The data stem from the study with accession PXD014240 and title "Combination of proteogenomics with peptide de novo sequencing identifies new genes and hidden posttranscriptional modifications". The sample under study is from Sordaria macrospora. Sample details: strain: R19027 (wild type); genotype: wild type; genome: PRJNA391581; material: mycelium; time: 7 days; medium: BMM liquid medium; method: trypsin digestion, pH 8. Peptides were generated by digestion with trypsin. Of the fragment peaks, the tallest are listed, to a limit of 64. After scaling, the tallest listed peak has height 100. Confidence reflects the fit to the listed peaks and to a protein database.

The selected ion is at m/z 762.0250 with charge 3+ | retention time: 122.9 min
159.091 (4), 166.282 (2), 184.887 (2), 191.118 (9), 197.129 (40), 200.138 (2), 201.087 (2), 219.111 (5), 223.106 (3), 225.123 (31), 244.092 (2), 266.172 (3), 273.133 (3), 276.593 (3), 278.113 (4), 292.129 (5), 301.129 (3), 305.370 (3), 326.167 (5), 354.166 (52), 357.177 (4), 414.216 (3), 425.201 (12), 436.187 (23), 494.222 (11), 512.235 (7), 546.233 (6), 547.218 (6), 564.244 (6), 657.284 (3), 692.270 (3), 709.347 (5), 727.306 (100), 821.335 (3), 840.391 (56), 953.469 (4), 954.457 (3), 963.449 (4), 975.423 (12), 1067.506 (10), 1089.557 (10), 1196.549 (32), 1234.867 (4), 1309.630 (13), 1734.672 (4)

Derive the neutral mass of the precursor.
2283.053 Da, where the mass equals 3 times (m/z − 1.00728).

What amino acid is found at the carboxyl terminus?
Lysine, i.e. K.

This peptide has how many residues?
It has 18 residues.

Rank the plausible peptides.
1. [Gln->pyro-Glu]-QIEASYNWLENLIYQC[Carbamidomethyl]EK: 0.99

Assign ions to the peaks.
y3 at 436.187 | y4 at 564.244 | y5 at 727.306 | y6 at 840.391 | y7 at 953.469 | y8 at 1067.506 | y9 at 1196.549 | y10 at 1309.630 | b2 at 225.123 | b3 at 354.166 | b4 at 425.201 | b5 at 512.235 | b8 at 975.423 | y4-18 at 546.233 | y4-17 at 547.218 | b5-18 at 494.222 | b6-18 at 657.284 | a2 at 197.129 | a3 at 326.167 | int. EA at 201.087 | int. EN at 244.092 | int. NW-28 at 273.133 | int. YN at 278.113 | int. YQ at 292.129 | int. NW at 301.129 | int. LEN at 357.177 | int. NWL at 414.216 | imm. W at 159.091

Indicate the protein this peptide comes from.
Cytochrome b5 heme-binding domain-containing protein (SMACR_08743, A0A8S9A0V0), residues 427 to 444.